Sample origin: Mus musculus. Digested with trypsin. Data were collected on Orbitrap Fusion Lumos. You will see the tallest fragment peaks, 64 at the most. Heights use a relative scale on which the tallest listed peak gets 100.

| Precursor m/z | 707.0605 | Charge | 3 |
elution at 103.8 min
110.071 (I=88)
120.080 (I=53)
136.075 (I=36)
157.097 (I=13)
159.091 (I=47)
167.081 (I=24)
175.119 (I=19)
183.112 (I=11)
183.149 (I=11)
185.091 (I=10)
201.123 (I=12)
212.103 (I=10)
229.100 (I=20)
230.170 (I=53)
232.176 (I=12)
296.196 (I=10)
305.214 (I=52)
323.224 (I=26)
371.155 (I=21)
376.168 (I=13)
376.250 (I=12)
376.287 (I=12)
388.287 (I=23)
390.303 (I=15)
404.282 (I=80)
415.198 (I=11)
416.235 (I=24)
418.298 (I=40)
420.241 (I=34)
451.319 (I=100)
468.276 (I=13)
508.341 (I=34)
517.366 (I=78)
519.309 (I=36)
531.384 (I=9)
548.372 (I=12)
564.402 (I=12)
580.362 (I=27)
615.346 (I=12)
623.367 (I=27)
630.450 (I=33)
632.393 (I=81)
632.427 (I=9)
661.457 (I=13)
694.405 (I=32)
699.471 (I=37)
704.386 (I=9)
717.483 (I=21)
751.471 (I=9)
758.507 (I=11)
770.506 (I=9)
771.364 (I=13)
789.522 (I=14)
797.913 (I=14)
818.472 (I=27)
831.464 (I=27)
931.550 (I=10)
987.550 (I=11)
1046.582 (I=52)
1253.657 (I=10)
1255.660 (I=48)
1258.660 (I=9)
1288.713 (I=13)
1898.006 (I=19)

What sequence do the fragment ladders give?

The neutral mass calculated from the precursor m/z 707.0605 and charge 3+ is 2118.160 Da.

y series (read from the C-terminus; start 19.018, water plus a proton):
y1 451.319: +432.301 = K(+304.21)
y2 508.341: +57.022 = G
y3 623.367: +115.026 = D
y4 694.405: +71.038 = A
y5 831.464: +137.059 = H
Subtracting the last y ion from MH+: 1287.70 = a gap, left open

b ions read from the N-terminal end; the starting point is a proton (1.007):
b1 420.241: +419.234 = D with the terminal +304.21
b2 519.309: +99.068 = V
b3 632.393: +113.084 = L/I
b4 818.472: +186.079 = W
b5 931.550: +113.078 = L/I
b6 1046.582: +115.032 = D
b8 1288.713: +242.131 = a mass that would fit E + L/I

Reading, N- to C-terminus: (+304.21)-DVLWLD<gap 242.131>HADGK(+304.21) (unresolved stretches are given as masses). L = Leu or Ile.

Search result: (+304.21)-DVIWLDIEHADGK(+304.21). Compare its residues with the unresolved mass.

242.131 = IE (calculated 242.127)
Total: 2118.161 Da calculated, 2118.160 Da from the precursor.

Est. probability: 99%
Fragment assignments:
110.07	immonium H
159.09	immonium W
305.21	tag ion
415.20	internal-WLD
416.24	y5^2
420.24	b1
451.32	y1
508.34	y2
519.31	b2
623.37	y3
632.39	b3
694.41	y4
704.39	b9-18^2
818.47	b4
831.46	y5
931.55	b5
1046.58	b6
1288.71	b8